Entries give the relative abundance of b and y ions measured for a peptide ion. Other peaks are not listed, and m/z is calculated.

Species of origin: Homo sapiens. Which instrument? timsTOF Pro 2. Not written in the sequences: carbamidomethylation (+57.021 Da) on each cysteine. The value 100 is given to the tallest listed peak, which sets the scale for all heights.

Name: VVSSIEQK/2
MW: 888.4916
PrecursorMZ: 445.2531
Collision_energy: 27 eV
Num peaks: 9
199.144 15 b(2)
275.171 8 y(2)
286.176 7 b(3)
373.208 6 b(4)
404.214 13 y(3)
517.298 11 y(4)
604.330 16 y(5)
691.362 100 y(6)
790.430 25 y(7)

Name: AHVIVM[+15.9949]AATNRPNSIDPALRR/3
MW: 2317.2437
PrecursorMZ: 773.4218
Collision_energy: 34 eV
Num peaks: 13
209.103 83 b(2)
306.701 100 y(5)++
308.172 54 b(3)
421.256 73 b(4)
612.394 57 y(5)
727.421 62 y(6)
738.397 34 b(7)
790.934 73 y(14)++
853.936 58 b(16)++
949.505 69 y(17)++
1006.047 50 y(18)++
1055.581 27 y(19)++
1072.573 46 b(20)++

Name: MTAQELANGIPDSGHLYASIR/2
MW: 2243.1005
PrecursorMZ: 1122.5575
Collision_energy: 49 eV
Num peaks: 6
446.272 100 y(4)
609.336 30 y(5)
674.318 61 b(6)
916.500 68 y(8)
1215.612 10 y(11)
1635.780 90 b(16)

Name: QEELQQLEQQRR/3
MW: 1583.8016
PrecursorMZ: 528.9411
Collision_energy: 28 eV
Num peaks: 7
358.694 36 y(5)++
415.236 100 y(6)++
479.265 53 y(7)++
543.294 92 y(8)++
599.836 54 y(9)++
664.357 61 y(10)++
728.879 40 y(11)++

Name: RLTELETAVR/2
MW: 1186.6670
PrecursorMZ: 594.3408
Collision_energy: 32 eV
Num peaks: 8
446.272 100 y(4)
613.367 21 b(5)
688.399 12 y(6)
742.409 16 b(6)
914.494 18 b(8)
918.489 22 y(8)
1013.563 41 b(9)
1031.573 27 y(9)

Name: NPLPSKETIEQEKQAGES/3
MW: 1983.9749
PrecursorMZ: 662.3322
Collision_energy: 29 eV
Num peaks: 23
292.114 45 y(3)
325.187 82 b(3)
555.295 42 b(10)++
610.294 67 y(11)++
619.305 47 y(6)
619.325 100 b(11)++
683.846 58 b(12)++
738.862 60 y(13)++
748.347 42 y(7)
766.409 81 b(7)
782.378 49 y(14)++
811.923 62 b(14)++
830.905 92 y(15)++
847.441 17 b(15)++
867.457 51 b(8)
876.406 9 y(8)
887.447 54 y(16)++
940.473 43 b(17)++
980.541 50 b(9)
1005.448 22 y(9)
1109.584 25 b(10)
1219.580 24 y(11)
1348.623 44 y(12)

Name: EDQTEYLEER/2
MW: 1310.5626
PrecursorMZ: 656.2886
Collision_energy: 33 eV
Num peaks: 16
245.077 18 b(2)
304.162 25 y(2)
373.135 28 b(3)
433.204 61 y(3)
474.183 19 b(4)
546.288 67 y(4)
603.226 22 b(5)
709.352 100 y(5)
766.289 6 b(6)
838.394 63 y(6)
879.373 7 b(7)
939.442 68 y(7)
1008.416 3 b(8)
1067.500 21 y(8)
1137.458 7 b(9)
1182.527 6 y(9)

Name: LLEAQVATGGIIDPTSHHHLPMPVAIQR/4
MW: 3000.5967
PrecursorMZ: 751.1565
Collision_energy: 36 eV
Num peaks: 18
227.175 72 b(2)
427.255 81 b(4)
555.314 74 b(5)
649.861 41 y(11)++
683.420 76 y(6)
814.460 40 y(7)
860.957 97 y(15)++
883.488 29 b(9)
911.513 88 y(8)
918.470 68 y(16)++
975.012 93 y(17)++
989.511 47 b(19)++
1046.053 96 b(20)++
1053.594 6 b(11)
1088.576 64 y(20)++
1139.100 100 y(21)++
1174.618 35 y(22)++
1281.705 27 b(13)

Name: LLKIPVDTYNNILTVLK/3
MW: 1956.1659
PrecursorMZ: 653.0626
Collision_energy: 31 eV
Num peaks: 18
440.779 88 b(8)++
460.313 55 y(4)
468.354 52 b(4)
522.310 95 b(9)++
565.407 6 b(5)
573.397 74 y(5)
579.332 60 b(10)++
664.476 66 b(6)
686.481 73 y(6)
745.417 47 y(13)++
779.503 51 b(7)
800.524 51 y(7)
801.959 81 y(14)++
866.006 100 y(15)++
880.550 64 b(8)
914.567 47 y(8)
1077.630 29 y(9)
1271.699 37 b(11)

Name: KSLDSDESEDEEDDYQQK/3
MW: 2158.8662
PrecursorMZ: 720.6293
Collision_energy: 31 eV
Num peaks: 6
566.293 63 y(4)
757.792 100 y(12)++
925.390 46 y(7)
991.421 53 b(9)
1054.432 15 y(8)
1106.448 20 b(10)

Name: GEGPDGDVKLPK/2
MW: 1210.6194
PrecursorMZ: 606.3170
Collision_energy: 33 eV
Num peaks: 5
244.093 39 b(3)
756.461 81 y(7)
871.488 100 y(8)
968.468 57 b(10)
968.541 67 y(9)

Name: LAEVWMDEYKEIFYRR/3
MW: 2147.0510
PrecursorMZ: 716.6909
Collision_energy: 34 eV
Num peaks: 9
314.171 92 b(3)
413.239 38 b(4)
709.857 32 y(10)++
730.359 38 b(6)
775.377 56 y(11)++
868.417 100 y(12)++
917.951 28 y(13)++
982.472 34 y(14)++
1017.991 29 y(15)++